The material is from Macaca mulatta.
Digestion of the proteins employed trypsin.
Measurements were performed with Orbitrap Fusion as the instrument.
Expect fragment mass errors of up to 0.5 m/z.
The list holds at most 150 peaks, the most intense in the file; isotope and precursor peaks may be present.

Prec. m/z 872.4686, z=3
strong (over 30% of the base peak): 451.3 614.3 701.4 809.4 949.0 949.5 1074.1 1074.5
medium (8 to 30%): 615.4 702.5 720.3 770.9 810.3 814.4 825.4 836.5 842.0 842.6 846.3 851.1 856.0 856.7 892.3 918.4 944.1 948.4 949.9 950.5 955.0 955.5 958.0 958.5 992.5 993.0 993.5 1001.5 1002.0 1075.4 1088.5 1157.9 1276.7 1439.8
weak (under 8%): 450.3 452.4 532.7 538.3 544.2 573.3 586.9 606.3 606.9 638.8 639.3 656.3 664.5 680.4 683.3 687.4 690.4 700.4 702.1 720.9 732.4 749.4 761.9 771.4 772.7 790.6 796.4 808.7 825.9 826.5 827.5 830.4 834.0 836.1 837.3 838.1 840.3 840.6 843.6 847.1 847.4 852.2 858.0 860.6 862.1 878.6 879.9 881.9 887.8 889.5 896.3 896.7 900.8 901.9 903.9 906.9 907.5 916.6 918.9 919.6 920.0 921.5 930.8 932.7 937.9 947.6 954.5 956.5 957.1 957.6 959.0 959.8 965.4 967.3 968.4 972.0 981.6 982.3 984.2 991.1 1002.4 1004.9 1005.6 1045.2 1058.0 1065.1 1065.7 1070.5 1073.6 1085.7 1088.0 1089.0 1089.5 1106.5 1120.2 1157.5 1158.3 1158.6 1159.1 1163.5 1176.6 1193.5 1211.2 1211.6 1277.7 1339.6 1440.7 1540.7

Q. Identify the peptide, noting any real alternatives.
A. [+304.2071]-DFLEPLSGLYTC[+57.0215]TLSYK[+304.2071] [99%]

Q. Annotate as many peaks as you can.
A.
451.3 → y1
614.3 → y2
701.4 → y3
814.4 → y4
1176.6 → y7
1339.6 → y8
680.4 → b3
809.4 → b4
1106.5 → b7
1163.5 → b8
1276.7 → b9
1439.8 → b10
720.3 → b10 2+
1540.7 → b11
770.9 → b11 2+
851.1 → b12 2+
958.0 → b14 2+
1002.0 → b15 2+
683.3 → y3-H2O
796.4 → y4-H2O
1088.5 → b7-H2O
842.0 → b12-H2O 2+
949.0 → b14-H2O 2+
992.5 → b15-H2O 2+
1074.1 → b16-H2O 2+
452.4 → y1 isotope
615.4 → y2 isotope
810.3 → b4 isotope
1277.7 → b9 isotope
1440.7 → b10 isotope

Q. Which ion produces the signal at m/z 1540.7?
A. m/z 1540.7 is b11: the first 11 residues (DFLEPLSGLYT), charge 1+.

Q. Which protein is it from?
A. Zona pellucida binding protein 2 (ZPBP2, F7HBH2), residues 98 to 114.

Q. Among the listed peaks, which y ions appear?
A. y1, y2, y3, y4, y7 and y8.